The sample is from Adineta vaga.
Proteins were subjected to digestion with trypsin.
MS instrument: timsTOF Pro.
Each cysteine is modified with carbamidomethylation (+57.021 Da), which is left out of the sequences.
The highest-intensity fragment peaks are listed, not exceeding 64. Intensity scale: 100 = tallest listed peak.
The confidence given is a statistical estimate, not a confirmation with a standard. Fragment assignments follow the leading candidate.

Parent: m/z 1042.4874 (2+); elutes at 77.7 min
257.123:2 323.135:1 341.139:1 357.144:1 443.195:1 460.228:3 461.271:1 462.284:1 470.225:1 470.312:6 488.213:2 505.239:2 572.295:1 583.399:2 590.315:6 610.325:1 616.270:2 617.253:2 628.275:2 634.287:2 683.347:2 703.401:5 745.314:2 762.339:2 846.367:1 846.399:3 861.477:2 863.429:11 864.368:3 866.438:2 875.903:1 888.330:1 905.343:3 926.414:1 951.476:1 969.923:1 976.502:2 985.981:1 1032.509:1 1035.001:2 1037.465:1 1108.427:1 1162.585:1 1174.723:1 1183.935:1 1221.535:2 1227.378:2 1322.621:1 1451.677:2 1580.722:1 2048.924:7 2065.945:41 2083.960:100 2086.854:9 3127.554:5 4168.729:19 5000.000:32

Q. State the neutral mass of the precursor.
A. 2082.960 Da, which is the difference m/z − 1.00728 multiplied by 2.

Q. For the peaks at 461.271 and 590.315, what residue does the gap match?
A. Taking the difference yields 129.044, in agreement with glutamate (E), residue mass 129.043.

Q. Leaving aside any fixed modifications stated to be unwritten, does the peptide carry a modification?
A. Modifications to report: none.

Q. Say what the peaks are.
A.
y4: 461.271
y5: 590.315
y6: 703.401
y7: 863.429
y8: 976.502
y9: 1162.585
y10: 1322.621
b2: 257.123
b4: 505.239
b5: 634.287
b6: 762.339
b9: 1221.535
y5-H2O: 572.295
y7-NH3: 846.399
b4-NH3: 488.213
b5-H2O: 616.270
b5-NH3: 617.253
b6-NH3: 745.314
b7-NH3: 905.343
precursor: 2083.960

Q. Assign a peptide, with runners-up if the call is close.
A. QQTFEQCWLCIENLSK
Est. probability: 0.99

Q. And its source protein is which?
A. CWF19-like protein 2 (XAT740_LOCUS21817, A0A814TV11, Adineta ricciae), residues 459 to 474 (shared; other genes: 7).

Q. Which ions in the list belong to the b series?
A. b2, b4, b5, b6 and b9.

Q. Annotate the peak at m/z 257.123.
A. Peak at m/z 257.123, assigned b2: the first 2 residues (QQ), charge 1+.

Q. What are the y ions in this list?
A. y4, y5, y6, y7, y8, y9 and y10.